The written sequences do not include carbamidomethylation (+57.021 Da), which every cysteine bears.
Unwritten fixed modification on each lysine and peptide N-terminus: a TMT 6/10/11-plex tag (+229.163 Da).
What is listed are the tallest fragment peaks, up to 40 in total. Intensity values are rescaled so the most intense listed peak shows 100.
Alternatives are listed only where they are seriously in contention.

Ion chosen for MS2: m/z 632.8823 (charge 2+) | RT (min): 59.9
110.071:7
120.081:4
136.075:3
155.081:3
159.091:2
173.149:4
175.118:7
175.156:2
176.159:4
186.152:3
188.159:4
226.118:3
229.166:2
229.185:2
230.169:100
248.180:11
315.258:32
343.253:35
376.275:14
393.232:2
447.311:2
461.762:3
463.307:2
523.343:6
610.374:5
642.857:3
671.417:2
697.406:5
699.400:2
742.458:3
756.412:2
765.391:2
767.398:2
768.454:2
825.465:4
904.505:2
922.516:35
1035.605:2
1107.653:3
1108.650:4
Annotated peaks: 376.275: y1, 523.343: y2, 610.374: y3, 697.406: y4, 825.465: y6, 922.516: y7, 461.762: y7^2, 343.253: b1, 904.505: y7-H2O, 315.258: a1, 155.081: internal PG, 226.118: internal PGA, 120.081: imm. F, 230.169: whole tag
Call: IPGASSFK [firm]
Mods: only the fixed ones
Chemical formula: C53[13C]8H99N11[15N]2O15
Bond coverage: 6 of 7
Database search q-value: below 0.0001
Protein's organism: Mus musculus
Observed mass: 1263.750 Da
Stretches of unproven order: G3-A4

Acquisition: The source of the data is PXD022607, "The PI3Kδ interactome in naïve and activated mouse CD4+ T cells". Organism of origin: Mus musculus. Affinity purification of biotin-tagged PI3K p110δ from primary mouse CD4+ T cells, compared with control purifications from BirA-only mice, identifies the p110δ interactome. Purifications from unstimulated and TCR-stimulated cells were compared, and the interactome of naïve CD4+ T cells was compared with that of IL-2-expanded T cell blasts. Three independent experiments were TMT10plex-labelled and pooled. The sample: material: CD4+ T cell blasts; extract: streptavidin affinity purification; mixed: p110δ-AviTag vs control pull-down, unstimulated vs TCR-stimulated. Digestion enzyme: trypsin. Note that the data were acquired on Q Exactive Plus with HCD fragmentation.